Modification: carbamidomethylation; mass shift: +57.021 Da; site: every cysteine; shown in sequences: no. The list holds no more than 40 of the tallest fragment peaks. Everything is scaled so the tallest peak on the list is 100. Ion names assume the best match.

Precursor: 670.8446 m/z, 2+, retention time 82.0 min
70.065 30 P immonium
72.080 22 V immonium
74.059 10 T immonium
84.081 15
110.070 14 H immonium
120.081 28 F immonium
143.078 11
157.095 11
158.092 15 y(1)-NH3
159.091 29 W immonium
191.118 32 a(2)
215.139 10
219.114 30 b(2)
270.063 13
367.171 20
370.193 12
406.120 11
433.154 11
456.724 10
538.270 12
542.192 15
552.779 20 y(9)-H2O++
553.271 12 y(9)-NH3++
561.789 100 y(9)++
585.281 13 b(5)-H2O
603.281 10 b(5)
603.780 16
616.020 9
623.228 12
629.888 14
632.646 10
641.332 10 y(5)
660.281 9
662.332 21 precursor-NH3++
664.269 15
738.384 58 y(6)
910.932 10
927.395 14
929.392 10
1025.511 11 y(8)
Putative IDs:
#1 AFPTWPHETVR (0.50)
Precursor neutral mass: 1339.675 Da

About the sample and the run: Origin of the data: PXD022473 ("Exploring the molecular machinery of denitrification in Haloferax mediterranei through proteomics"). This one is from Haloferax mediterranei ATCC 33500. Sample conditions: strain: R-4 (ATCC 33500); material: membrane fraction (detergent micelles); genotype: wild type; treatment: anaerobic with 50 mM nitrate (denitrifying); time: 6 days anaerobic incubation; medium: 20% salt water with 0.5% yeast extract; extract: Triton X-100 solubilised membrane proteins; method: reversed-phase peptide LC, positive ESI QTOF, Auto MS/MS. Digestion protease: trypsin. Fragmentation | CID.